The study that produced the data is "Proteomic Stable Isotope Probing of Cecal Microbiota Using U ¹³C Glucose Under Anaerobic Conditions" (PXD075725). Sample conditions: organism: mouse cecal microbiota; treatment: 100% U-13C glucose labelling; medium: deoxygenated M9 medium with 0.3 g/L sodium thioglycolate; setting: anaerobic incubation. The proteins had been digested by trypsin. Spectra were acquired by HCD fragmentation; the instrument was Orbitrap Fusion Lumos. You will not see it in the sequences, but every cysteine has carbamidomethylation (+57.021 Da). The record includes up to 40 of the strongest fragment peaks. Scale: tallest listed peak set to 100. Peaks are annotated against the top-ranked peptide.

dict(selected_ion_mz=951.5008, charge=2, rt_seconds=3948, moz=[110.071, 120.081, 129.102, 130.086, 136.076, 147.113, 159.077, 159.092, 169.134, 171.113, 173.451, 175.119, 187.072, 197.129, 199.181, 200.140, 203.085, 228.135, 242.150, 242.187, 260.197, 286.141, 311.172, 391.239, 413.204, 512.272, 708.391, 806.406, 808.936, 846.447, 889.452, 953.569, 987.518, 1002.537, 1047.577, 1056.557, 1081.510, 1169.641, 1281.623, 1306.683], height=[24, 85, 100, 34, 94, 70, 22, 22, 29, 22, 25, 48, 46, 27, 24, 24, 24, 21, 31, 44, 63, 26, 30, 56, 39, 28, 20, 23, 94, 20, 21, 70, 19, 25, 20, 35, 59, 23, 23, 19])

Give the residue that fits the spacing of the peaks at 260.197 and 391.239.
The gap is 131.042, which matches methionine (M), residue mass 131.040.

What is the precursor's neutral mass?
The m/z less the proton mass (1.00728), all multiplied by 2, is 1900.987 Da.

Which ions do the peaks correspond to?
m/z 110.071: imm(H)
m/z 120.081: imm(F)
m/z 129.102: y1-H2O+
m/z 130.086: y1-NH3+
m/z 136.076: imm(Y)
m/z 147.113: y1+
m/z 159.077: a2+
m/z 169.134: internal VP-CO
m/z 187.072: b2+
m/z 197.129: internal VP
m/z 242.187: y2-H2O+
m/z 260.197: y2+
m/z 286.141: b3+
m/z 311.172: internal PVN
m/z 391.239: y3+
m/z 808.936: y13++
m/z 846.447: b8+
m/z 1056.557: y8+
m/z 1169.641: y9+

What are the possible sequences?
1) GEVPVNHLFQQYVMLK, probability 99%

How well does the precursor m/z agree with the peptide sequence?
We calculate m/z 951.5007, so the error is +0.1 ppm.

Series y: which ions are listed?
y1, y2, y3, y8, y9 and y13.

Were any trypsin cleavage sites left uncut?
There are none.

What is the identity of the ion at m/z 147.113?
The identity of the m/z 147.113 peak is y1+: the last residue (K), charge 1+.